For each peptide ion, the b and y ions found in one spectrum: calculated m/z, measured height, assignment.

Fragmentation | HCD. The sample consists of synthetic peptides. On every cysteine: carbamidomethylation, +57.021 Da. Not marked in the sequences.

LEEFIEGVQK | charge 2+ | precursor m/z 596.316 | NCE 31
147.11 701 <y1+>
243.13 1000 <b2+>
275.17 148 <y2+>
372.18 296 <b3+>
431.26 254 <y4+>
519.24 76 <b4+>
539.77 71 <y9++>
560.30 415 <y5+>
673.39 328 <y6+>
820.46 450 <y7+>
949.50 915 <y8+>
1078.54 253 <y9+>

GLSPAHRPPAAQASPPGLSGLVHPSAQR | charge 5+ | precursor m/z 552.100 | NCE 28
171.11 117 <b2+>
175.12 104 <y1+>
258.14 101 <b3+>
279.65 113 <y5++>
348.18 133 <y6++>
351.19 21 <y10+++>
355.20 40 <b4+>
374.21 16 <y3+>
395.22 40 <b12+++>
397.72 29 <y7++>
418.89 24 <b13+++>
440.25 161 <y13+++>
447.91 29 <b14+++>
454.26 19 <y8++>
461.25 65 <y4+>
472.60 736 <y14+++>
482.77 117 <y9++>
492.77 34 <b10++>
526.29 330 <y10++>
528.29 139 <b11++>
558.30 741 <y5+>
563.29 37 <b6+>
569.31 49 <b18+++>
582.83 81 <y11++>
592.32 507 <b12++>
611.34 338 <y12++>
627.84 608 <b13++>
659.86 1000 <y13++>
671.35 877 <b14++>
695.36 344 <y6+>
708.39 372 <y14++>
719.39 100 <b7+>
768.41 32 <b16++>
794.43 131 <y7+>
796.92 134 <b17++>
801.43 18 <y24+++>
964.53 47 <y9+>
1051.56 70 <y10+>
1341.70 23 <b14+>

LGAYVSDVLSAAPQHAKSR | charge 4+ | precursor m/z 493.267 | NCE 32
171.11 75 <b2+>
175.12 38 <y1+>
242.15 48 <b3+>
262.15 30 <y2+>
275.16 7 <y7+++>
298.83 7 <y8+++>
299.67 36 <y5++>
351.52 19 <y10+++>
363.70 21 <y6++>
389.22 18 <y11+++>
390.25 31 <y3+>
405.21 65 <b4+>
412.23 735 <y7++>
447.75 325 <y8++>
461.28 64 <y4+>
483.27 279 <y9++>
504.28 93 <b5+>
526.78 1000 <y10++>
583.33 348 <y11++>
591.31 18 <b6+>
598.34 116 <y5+>
632.86 38 <y12++>
690.37 28 <y13++>
706.34 212 <b7+>
726.40 45 <y6+>
733.89 50 <y14++>
783.42 16 <y15++>
805.41 107 <b8+>
823.45 173 <y7+>
894.49 25 <y8+>
1052.56 10 <y10+>

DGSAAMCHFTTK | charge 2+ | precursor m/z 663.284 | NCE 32
147.11 403 <y1+>
173.06 351 <b2+>
248.16 443 <y2+>
260.09 549 <b3+>
331.12 244 <b4+>
349.21 435 <y3+>
397.19 62 <y6++>
402.16 378 <b5+>
462.71 152 <y7++>
496.28 490 <y4+>
498.23 363 <y8++>
533.20 61 <b6+>
533.74 306 <y9++>
577.26 315 <y10++>
605.77 326 <y11++>
633.34 489 <y5+>
693.23 40 <b7+>
793.37 827 <y6+>
830.29 142 <b8+>
924.41 938 <y7+>
995.44 1000 <y8+>
1066.48 260 <y9+>
1078.41 72 <b10+>
1153.51 62 <y10+>
1179.46 38 <b11+>
1210.53 38 <y11+>

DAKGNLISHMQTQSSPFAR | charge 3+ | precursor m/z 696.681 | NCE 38
175.12 549 <y1+>
187.07 157 <b2+>
245.64 40 <y4++>
246.16 87 <y2+>
315.17 86 <b3+>
372.19 170 <b4+>
393.22 38 <y3+>
468.75 87 <b9++>
486.23 114 <b5+>
490.28 629 <y4+>
534.27 36 <b10++>
577.31 380 <y5+>
599.31 186 <b6+>
645.31 183 <y11++>
664.34 774 <y6+>
688.82 115 <y12++>
712.40 74 <b7+>
745.36 83 <y13++>
792.40 529 <y7+>
799.43 130 <b8+>
801.91 33 <y14++>
887.44 196 <y16++>
893.45 1000 <y8+>
936.49 86 <b9+>
951.49 37 <y17++>
1021.51 999 <y9+>
1067.53 30 <b10+>
1152.55 807 <y10+>
1289.61 204 <y11+>
1376.64 409 <y12+>
1489.72 41 <y13+>

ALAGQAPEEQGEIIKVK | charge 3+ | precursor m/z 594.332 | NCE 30
147.11 376 <y1+>
185.13 819 <b2+>
246.18 85 <y2+>
256.17 140 <b3+>
313.19 54 <b4+>
374.28 106 <y3+>
457.79 44 <y8++>
487.36 96 <y4+>
512.28 42 <b6+>
522.31 50 <y9++>
635.36 1000 <y11++>
670.87 605 <y12++>
734.90 59 <y13++>
763.41 491 <y14++>
786.51 140 <y7+>
798.93 956 <y15++>
914.57 114 <y8+>
1043.61 65 <y9+>
1269.70 465 <y11+>

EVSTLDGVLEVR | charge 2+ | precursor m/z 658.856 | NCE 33
175.12 102 <y1+>
229.12 185 <b2+>
274.19 150 <y2+>
316.15 30 <b3+>
403.23 62 <y3+>
417.20 31 <b4+>
450.76 56 <y8++>
516.31 122 <y4+>
594.34 11 <y11++>
615.38 58 <y5+>
672.40 322 <y6+>
787.43 1000 <y7+>
900.51 306 <y8+>
1001.56 126 <y9+>
1088.59 341 <y10+>
1187.66 7 <y11+>

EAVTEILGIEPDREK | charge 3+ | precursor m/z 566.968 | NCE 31
147.11 50 <y1+>
201.09 355 <b2+>
216.63 15 <y3++>
276.16 16 <y2+>
300.16 97 <b3+>
322.67 161 <y5++>
387.19 38 <y6++>
401.20 61 <b4+>
432.26 143 <y3+>
443.74 46 <y7++>
472.25 405 <y8++>
528.79 672 <y9++>
530.25 30 <b5+>
547.28 27 <y4+>
585.33 572 <y10++>
643.33 41 <b6+>
644.34 1000 <y5+>
649.85 465 <y11++>
700.38 975 <y12++>
712.38 7 <b13++>
749.91 231 <y13++>
773.38 576 <y6+>
785.43 39 <y14++>
813.44 17 <b8+>
886.46 140 <y7+>
943.48 860 <y8+>
1056.57 343 <y9+>
1169.65 58 <y10+>
1298.70 13 <y11+>

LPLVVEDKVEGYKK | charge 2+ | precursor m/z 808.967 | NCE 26
147.11 74 <y1+>
211.14 302 <b2+>
275.21 123 <y2+>
324.23 270 <b3+>
423.30 266 <b4+>
438.27 19 <y3+>
495.29 126 <y4+>
522.36 118 <b5+>
597.82 45 <y10++>
624.34 86 <y5+>
647.36 112 <y11++>
651.41 64 <b6+>
703.90 147 <y12++>
723.40 55 <y6+>
735.91 260 <b13++>
752.42 1000 <y13++>
766.43 125 <b7+>
851.50 151 <y7+>
894.53 27 <b8+>
966.53 102 <y8+>
993.60 59 <b9+>
1095.57 319 <y9+>
1122.64 101 <b10+>
1179.66 41 <b11+>
1194.64 487 <y10+>
1293.70 185 <y11+>
1342.73 76 <b12+>
1406.79 125 <y12+>
1470.82 35 <b13+>

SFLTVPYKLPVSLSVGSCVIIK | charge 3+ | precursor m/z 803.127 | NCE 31
147.11 311 <y1+>
235.11 666 <b2+>
260.20 215 <y2+>
348.19 303 <b3+>
373.28 70 <y3+>
449.24 288 <b4+>
472.35 60 <y4+>
548.31 146 <b5+>
719.41 189 <y6+>
776.43 1000 <y7+>
875.50 330 <y8+>
930.54 529 <y17++>
962.53 474 <y9+>
1030.59 147 <y19++>
1049.60 106 <b9+>
1075.62 111 <y10+>
1087.14 84 <y20++>
1162.65 181 <y11+>
1245.72 101 <b11+>
1358.77 450 <y13+>